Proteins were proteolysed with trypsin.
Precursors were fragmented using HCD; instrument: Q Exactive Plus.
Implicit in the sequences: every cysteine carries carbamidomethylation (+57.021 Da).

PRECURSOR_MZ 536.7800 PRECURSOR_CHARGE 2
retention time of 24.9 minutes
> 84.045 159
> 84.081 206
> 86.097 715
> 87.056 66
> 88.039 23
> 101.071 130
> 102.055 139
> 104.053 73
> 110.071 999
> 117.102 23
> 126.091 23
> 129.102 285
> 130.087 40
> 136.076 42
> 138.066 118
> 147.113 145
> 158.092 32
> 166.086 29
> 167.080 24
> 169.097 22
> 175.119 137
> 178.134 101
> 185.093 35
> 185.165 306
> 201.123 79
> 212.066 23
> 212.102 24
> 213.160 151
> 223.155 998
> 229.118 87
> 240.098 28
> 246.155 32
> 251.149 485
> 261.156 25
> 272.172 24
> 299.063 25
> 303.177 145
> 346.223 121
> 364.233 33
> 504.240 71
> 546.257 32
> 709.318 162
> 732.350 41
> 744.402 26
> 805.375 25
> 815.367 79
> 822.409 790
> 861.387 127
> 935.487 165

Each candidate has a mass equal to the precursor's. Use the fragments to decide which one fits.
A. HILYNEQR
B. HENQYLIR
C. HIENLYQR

The answer is A, HILYNEQR. Matches among the b and y ions: 8 for A, 2 for B and 5 for C.

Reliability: 99%
Fragment matches: E-H2O immonium (84.05), L/I immonium (86.10), N immonium (87.06), Q immonium (101.07), E immonium (102.06), H immonium (110.07), Y immonium (136.08), y(1)-NH3 (158.09), y(1) (175.12), a(2) (223.16), b(2) (251.15), y(2) (303.18), b(3)-H2O (346.22), b(3) (364.23), y(4) (546.26), y(5) (709.32), y(6)-NH3 (805.38), y(6) (822.41), y(7) (935.49)